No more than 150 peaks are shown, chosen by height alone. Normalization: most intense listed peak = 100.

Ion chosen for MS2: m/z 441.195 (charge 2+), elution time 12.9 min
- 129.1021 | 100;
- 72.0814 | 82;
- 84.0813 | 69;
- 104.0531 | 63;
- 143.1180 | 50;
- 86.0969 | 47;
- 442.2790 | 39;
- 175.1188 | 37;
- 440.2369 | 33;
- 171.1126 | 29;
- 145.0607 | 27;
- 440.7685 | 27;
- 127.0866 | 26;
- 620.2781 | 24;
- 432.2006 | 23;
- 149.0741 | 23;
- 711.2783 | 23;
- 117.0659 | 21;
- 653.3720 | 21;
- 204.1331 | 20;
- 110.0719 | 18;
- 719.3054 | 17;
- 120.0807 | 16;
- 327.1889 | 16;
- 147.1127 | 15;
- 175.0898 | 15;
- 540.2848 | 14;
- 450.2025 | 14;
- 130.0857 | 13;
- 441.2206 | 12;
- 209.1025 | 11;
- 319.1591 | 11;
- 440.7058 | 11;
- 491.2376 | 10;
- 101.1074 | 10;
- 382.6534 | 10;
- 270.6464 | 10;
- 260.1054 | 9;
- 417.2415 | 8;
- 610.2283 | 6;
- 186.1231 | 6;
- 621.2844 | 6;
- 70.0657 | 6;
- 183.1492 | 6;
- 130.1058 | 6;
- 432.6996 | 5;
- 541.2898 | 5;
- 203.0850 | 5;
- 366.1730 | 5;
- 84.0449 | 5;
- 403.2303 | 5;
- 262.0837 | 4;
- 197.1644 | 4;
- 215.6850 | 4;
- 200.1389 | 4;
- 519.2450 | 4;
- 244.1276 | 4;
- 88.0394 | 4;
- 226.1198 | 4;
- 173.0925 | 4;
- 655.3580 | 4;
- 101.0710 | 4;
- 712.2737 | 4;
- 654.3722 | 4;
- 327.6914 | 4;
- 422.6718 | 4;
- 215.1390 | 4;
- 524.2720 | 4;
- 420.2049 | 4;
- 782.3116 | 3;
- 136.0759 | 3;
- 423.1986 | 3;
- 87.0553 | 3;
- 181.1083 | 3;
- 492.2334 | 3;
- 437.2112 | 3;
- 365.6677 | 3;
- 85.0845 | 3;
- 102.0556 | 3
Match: VATC[+57.0215]MDGK (99%)
PTMs: carbamidomethylation on C4 | Chemical formula: C34H60N10O13S2 | Calculated monoisotopic mass: 880.3783 Da | Matched intensity: 45% | Backbone bonds with an ion: 7 of 7 | From protein: Rab proteins geranylgeranyltransferase component A (100116455, A0A7M7G2A1) | Location: 192-199 | Measured neutral mass: 880.375 Da
Ions assigned: y1-H2O = 129.10, imm. V = 72.08, imm. K-NH3 = 84.08, imm. M = 104.05, a2 = 143.12, b2 = 171.11, y6 = 711.28, y2 = 204.13, y1 = 147.11, y4 = 450.20, y1-NH3 = 130.09, y3 = 319.16, imm. K = 101.11, y7-H2O^2 = 382.65, y5 = 610.23, y2-H2O = 186.12, y1-H2O iso1 = 130.11, imm. D = 88.04, y7 = 782.31, imm. K-NH3 iso1 = 85.08

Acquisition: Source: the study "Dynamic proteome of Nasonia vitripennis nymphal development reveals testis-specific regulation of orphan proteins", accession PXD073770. The sample was sourced from Nasonia vitripennis. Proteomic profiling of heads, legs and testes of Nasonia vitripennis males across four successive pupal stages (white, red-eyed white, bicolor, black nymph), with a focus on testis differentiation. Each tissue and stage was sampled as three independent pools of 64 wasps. Proteolysis: trypsin. The mass spectrometer used for acquisition was Q Exactive HF.